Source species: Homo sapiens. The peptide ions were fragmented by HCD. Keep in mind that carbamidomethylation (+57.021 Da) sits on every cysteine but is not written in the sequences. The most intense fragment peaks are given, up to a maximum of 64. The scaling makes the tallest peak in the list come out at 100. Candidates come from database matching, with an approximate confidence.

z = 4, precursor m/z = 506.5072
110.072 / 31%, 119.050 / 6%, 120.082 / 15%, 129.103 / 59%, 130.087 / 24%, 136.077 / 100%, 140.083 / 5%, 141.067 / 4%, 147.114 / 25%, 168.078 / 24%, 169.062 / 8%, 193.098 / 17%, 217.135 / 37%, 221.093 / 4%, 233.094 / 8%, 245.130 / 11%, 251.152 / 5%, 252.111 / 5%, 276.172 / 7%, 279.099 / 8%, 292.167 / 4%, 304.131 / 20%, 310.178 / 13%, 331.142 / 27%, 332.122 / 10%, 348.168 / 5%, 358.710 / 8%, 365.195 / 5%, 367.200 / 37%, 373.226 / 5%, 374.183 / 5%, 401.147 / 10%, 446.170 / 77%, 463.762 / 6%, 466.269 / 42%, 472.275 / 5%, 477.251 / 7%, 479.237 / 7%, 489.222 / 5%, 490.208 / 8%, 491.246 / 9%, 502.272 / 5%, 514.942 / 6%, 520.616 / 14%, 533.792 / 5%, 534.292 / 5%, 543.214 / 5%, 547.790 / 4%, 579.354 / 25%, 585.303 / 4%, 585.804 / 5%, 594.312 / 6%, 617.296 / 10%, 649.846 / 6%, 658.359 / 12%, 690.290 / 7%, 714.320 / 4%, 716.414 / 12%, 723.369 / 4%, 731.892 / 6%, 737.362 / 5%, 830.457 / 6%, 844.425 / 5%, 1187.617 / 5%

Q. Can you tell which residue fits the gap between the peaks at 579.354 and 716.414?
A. Subtraction gives 137.060, which matches the residue mass of histidine (H) (137.059).

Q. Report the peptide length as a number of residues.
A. Residue count: 17.

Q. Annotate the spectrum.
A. 147.114 y1 +K, 310.178 y2 +Y, 367.200 y3 +G, 466.269 y4 +V, 579.354 y5 +L, 716.414 y6 +H, 358.710 y6++, 830.457 y7 +N, 472.275 y8++ +L, 1187.617 y10 +ED, 594.312 y10++, 658.359 y11++ +K, 731.892 y12++ +F, 520.616 y13+++ +P, 129.103 y1-H2O, 130.087 y1-NH3, 292.167 y2-H2O, 463.762 y8-NH3++, 585.303 y10-H2O++, 649.846 y11-NH3++, 168.078 b2-H2O, 169.062 b2-NH3, 331.142 b3-H2O, 446.170 b4-H2O, 690.290 b6-H2O, 714.320 b12-NH3++, 193.098 internal GY-CO, 217.135 internal PF-CO, 221.093 internal GY, 245.130 internal PF, 251.152 internal HL, 252.111 internal NH, 276.172 internal FK, 279.099 internal YD, 365.195 internal LNH, 373.226 internal PFK, 502.272 internal PFKE, 617.296 internal PFKED, 110.072 imm(H), 120.082 imm(F), 136.077 imm(Y), 585.804 y10-H2O++ isotope

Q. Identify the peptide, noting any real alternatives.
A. QGYDPFKEDLNHLVGYK
Confidence: 0.99